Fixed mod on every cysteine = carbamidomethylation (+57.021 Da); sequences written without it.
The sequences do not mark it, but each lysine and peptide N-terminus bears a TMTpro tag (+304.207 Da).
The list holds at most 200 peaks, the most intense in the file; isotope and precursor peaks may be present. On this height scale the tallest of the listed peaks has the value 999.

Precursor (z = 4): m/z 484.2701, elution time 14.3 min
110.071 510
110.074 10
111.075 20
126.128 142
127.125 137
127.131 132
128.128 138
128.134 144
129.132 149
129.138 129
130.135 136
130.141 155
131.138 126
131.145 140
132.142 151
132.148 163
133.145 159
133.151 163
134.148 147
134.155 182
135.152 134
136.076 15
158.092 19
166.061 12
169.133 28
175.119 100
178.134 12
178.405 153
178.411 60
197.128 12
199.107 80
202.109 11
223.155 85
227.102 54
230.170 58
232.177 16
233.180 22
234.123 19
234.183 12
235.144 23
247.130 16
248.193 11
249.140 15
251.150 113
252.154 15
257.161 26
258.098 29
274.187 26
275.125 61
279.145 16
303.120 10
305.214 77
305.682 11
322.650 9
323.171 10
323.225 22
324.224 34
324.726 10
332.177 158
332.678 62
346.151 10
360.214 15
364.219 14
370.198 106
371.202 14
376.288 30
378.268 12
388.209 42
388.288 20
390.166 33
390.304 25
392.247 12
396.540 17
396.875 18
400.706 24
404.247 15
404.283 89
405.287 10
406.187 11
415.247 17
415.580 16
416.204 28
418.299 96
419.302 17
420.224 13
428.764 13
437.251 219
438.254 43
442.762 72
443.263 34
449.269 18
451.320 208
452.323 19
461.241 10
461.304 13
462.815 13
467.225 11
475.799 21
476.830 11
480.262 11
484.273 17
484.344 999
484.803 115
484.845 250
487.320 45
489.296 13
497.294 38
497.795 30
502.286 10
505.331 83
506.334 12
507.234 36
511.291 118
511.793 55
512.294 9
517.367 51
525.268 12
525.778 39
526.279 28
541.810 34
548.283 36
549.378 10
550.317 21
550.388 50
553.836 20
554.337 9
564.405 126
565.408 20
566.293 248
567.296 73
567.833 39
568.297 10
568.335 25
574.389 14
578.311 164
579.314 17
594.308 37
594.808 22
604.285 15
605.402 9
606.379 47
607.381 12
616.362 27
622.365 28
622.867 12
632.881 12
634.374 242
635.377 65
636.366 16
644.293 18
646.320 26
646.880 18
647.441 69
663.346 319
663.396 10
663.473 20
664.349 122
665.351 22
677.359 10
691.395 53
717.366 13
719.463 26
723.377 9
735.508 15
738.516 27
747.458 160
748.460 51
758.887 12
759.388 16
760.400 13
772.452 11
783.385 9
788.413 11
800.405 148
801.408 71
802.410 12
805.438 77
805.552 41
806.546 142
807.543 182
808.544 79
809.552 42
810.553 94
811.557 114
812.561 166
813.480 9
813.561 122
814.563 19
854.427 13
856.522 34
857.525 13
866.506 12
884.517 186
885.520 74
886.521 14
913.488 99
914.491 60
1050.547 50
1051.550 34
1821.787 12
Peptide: LSEIHHLHPEYVR
Match confidence: very high
Elemental formula: C82[13C]7H137N23[15N]2O23
Calculated monoisotopic mass: 1933.0495 Da
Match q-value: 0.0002
Protein match: Zinc finger CCCH-type antiviral protein 1 (ZC3HAV1, Q7Z2W4)
Taxon: Homo sapiens
Stretches of unproven order: none
Fragment assignments:
imm. H	110.071
y5	663.346
y4	566.293
b3	634.374
y3	437.251
b5	884.517
reporter ion	134.155
reporter ion	133.151
reporter ion	132.148
b4	747.458
reporter ion	133.145
y5++	332.177
reporter ion	130.141
reporter ion	132.142
reporter ion	129.132
y6	800.405
reporter ion	134.148
reporter ion	128.134
reporter ion	126.128
reporter ion	131.145
reporter ion	128.128
reporter ion	127.125
reporter ion	130.135
reporter ion	135.152
reporter ion	127.131
reporter ion	129.138
reporter ion	131.138
y5 M+1	664.349
b6++	511.291
int. IH	251.150
y1	175.119
y7	913.488
b1	418.299
int. IH-CO	223.155
b2	505.331
int. PE-CO	199.107
whole tag	305.214
b5 M+1	885.520
y4 M+1	567.296
b5++	442.762
y6 M+1	801.408
b3 M+1	635.377
y5++ M+1	332.678
int. HH	275.125
y7 M+1	914.491
b6++ M+1	511.793
int. PE	227.102
b4 M+1	748.460
y8	1050.547
a3	606.379
b2-H2O	487.320
y3 M+1	438.254
int. IHH	388.209
b7++	567.833
y8++	525.778
y9++	594.308
y4-H2O	548.283
a5	856.522
y8 M+1	1051.550
b5++ M+1	443.263
int. PEY	390.166
y8++ M+1	526.279
b3-H2O	616.362
y5-NH3	646.320
y2-NH3	257.161
y2	274.187
a4	719.463
b7++ M+1	568.335
a1	390.304
y6++	400.706
y5 M+2	665.351
y9++ M+1	594.808
imm. H M+1	111.075
y1-NH3	158.092
y9+++ M+1	396.875
b1 M+1	419.302
y9+++	396.540
prec++++	484.273
int. HH-CO	247.130
y12++ M+1	759.388
b8++	636.366
imm. Y	136.076
int. IH M+1	252.154
b5 M+2	886.521
a5 M+1	857.525
y3-NH3	420.224
int. HHLH	525.268
y6 M+2	802.410
b5-H2O	866.506
a3 M+1	607.381
y12++	758.887
b2 M+1	506.334
int. SEIH	467.225
y4 M+2	568.297
y5-H2O++	323.171
b6-H2O++	502.286
y6-NH3	783.385
b6++ M+2	512.294

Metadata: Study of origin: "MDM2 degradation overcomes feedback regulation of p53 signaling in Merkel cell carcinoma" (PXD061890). Organism(s): Homo sapiens. The protein sample was treated with trypsin for digestion. Instrument used: Orbitrap Fusion Lumos. Fragmentation used: HCD.